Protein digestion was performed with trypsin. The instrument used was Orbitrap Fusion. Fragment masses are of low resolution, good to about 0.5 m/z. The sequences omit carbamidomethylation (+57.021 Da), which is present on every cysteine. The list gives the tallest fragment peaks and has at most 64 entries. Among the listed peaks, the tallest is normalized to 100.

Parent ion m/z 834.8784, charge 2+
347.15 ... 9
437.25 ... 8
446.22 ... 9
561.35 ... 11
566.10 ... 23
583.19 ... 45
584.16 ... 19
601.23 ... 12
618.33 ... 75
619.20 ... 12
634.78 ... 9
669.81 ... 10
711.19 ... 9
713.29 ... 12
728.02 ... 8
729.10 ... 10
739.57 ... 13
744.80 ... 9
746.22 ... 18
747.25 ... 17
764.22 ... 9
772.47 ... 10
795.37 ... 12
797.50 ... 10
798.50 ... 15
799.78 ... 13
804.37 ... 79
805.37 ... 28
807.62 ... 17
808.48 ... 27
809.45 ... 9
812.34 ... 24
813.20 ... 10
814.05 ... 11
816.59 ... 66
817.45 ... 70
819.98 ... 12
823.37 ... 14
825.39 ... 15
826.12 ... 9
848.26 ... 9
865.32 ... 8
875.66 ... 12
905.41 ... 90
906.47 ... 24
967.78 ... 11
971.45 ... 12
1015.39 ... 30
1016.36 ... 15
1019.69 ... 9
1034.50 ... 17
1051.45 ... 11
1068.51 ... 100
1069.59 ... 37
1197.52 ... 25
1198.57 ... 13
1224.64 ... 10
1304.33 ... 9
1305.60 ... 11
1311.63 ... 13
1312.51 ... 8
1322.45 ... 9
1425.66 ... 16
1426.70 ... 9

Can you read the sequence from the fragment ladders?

For precursor m/z 834.8784 and charge 2+: neutral mass 1667.742 Da.

Stepping through the y ions from the C-terminus, beginning from water plus a proton (19.018):
y(n) 347.15: +328.13 = an unassigned stretch
y(n) 446.22: +99.07 = V
y(n) 561.35: +115.13 = D
y(n) 618.33: +56.98 = G
y(n) 804.37: +186.04 = W
y(n) 905.41: +101.04 = T
y(n) 1068.51: +163.10 = Y
y(n) 1197.52: +129.01 = E
y(n) 1311.63: +114.11 = N
y(n) 1425.66: +114.03 = N
MH+ exceeds the last y ion by 243.09, corresponding to a gap (could be D + K/Q, or E + N, or G + W, or R + S, in either order)

The b ladder begins at 1.007 (a proton) and is read from the N-terminus:
b(n) 601.23: +600.22 = an unassigned stretch
b(n) 764.22: +162.99 = Y
b(n) 865.32: +101.10 = T
b(n) 1322.45: +457.13 = an unassigned stretch
The last b ion falls 328.29 short of MH+ minus water, which corresponds to an unassigned stretch

Result: [243.09]NNEYTWGDV[328.13], incomplete where a mass is shown.

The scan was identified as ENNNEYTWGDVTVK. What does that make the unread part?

The gap of 243.09 is EN, calculated 243.086.
The gap of 328.13 is TVK, calculated 328.211.
The whole peptide comes to 1667.743 Da, against 1667.742 measured.

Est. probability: 99%
Peak labels: 347.15 = y3 | 446.22 = y4 | 561.35 = y5 | 583.19 = b5-H2O | 601.23 = b5 | 618.33 = y6 | 619.20 = y6 isotope | 713.29 = y12 2+ | 746.22 = b6-H2O | 764.22 = b6 | 804.37 = y7 | 805.37 = y7 isotope | 826.12 = precursor-H2O 2+ | 848.26 = b7-NH3 | 865.32 = b7 | 905.41 = y8 | 906.47 = y8 isotope | 1051.45 = b8 or y9-NH3 | 1068.51 = y9 | 1069.59 = y9 isotope | 1197.52 = y10 | 1198.57 = y10 isotope | 1311.63 = y11 | 1312.51 = y11 isotope | 1322.45 = b11 | 1425.66 = y12 | 1426.70 = y12 isotope